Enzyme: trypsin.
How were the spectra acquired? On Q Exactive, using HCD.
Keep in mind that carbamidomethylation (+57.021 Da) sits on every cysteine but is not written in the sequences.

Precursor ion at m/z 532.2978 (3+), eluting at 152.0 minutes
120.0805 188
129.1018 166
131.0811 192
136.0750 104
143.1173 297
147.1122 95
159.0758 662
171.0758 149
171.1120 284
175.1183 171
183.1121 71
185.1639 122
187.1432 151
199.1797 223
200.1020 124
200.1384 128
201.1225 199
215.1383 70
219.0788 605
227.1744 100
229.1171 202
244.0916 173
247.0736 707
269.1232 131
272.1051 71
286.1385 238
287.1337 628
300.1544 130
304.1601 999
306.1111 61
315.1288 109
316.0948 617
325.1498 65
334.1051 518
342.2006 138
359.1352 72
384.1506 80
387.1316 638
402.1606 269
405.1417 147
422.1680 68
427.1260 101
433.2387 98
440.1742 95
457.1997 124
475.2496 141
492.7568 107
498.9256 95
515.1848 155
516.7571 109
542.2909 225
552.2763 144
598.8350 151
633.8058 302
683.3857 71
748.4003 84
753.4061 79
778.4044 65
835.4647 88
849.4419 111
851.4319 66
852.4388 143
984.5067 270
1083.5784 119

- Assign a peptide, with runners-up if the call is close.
  VADLLVSDVHITANK
Match confidence: 99%

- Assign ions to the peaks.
  129.1018 is y1-18, 131.0811 is y2(2+), 143.1173 is a2, 147.1122 is y1, 171.1120 is b2, 286.1385 is b3, 433.2387 is y4, 492.7568 is y9(2+), 542.2909 is y10(2+), 598.8350 is y11(2+), 683.3857 is y6, 748.4003 is y14(2+), 984.5067 is y9, 1083.5784 is y10